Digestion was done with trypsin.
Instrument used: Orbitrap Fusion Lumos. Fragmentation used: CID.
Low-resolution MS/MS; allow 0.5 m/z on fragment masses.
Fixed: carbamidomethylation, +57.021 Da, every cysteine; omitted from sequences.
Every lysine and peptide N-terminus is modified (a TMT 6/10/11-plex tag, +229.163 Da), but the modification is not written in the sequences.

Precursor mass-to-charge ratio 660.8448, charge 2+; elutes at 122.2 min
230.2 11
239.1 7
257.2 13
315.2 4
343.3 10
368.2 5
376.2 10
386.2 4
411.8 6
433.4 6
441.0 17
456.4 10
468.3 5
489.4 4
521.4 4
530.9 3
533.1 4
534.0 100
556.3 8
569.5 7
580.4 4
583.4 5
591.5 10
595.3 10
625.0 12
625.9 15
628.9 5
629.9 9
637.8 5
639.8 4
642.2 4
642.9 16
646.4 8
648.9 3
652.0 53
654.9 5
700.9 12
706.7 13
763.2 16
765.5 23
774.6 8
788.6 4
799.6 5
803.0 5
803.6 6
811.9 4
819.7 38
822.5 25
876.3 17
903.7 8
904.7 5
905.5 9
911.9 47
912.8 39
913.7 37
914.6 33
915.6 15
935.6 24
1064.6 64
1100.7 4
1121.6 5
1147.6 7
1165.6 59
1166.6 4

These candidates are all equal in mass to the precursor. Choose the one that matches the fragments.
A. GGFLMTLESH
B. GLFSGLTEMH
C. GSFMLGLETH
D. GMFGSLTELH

(C)
b and y ions that find a matching peak: 2 for A, 5 for B, 10 for C and 3 for D.

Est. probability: 0.99
Peak annotations:
1064.6,b_8
1165.6,b_9
652.0,precursor-18^2
822.5,b_6
935.6,b_7
765.5,b_5
257.2,y_2
556.3,y_5
239.1,y_2-18
1147.6,b_9-18
368.2,y_3-18
386.2,y_3
1166.6,b_9 13C
521.4,b_3